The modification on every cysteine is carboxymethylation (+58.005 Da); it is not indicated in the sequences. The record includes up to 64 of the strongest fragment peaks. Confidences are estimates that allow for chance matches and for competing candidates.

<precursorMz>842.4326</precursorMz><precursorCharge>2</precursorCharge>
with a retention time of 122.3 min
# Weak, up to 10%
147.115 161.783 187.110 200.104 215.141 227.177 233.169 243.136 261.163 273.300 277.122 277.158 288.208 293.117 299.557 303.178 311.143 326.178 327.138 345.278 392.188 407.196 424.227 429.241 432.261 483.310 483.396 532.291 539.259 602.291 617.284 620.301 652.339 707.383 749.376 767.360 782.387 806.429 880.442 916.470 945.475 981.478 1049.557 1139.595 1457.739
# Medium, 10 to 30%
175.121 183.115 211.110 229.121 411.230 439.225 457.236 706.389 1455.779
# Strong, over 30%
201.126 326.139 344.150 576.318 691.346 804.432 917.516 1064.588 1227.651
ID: EVDIYFLIDGSGSIR
Estimated confidence: very strong, 99%
Theoretical neutral mass: 1682.8516 Da; Matched intensity: 77%; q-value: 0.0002; Observed mass: 1682.851 Da
Peak labels: 175.121 y1; 201.126 a2; 211.110 b2-H2O; 227.177 internal LI; 229.121 b2; 233.169 internal FL-CO; 261.163 internal FL; 277.158 internal IY; 288.208 y2; 311.143 internal YF; 326.139 b3-H2O; 344.150 b3; 392.188 internal DIY; 424.227 internal IYF; 429.241 a4; 432.261 y4; 439.225 b4-H2O; 457.236 b4; 539.259 internal DIYF; 576.318 y6; 602.291 b5-H2O; 620.301 b5; 691.346 y7; 804.432 y8; 917.516 y9; 1064.588 y10; 1227.651 y11; 1455.779 y13

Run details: The sample was obtained from Sus scrofa. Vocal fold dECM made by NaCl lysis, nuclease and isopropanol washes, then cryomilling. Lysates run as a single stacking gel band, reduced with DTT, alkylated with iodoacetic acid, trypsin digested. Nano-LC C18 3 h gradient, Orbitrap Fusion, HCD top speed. The sample: material: small intestinal submucosa; treatment: decellularized (commercial). The proteins underwent trypsin digestion. Acquisition was done on Orbitrap Fusion.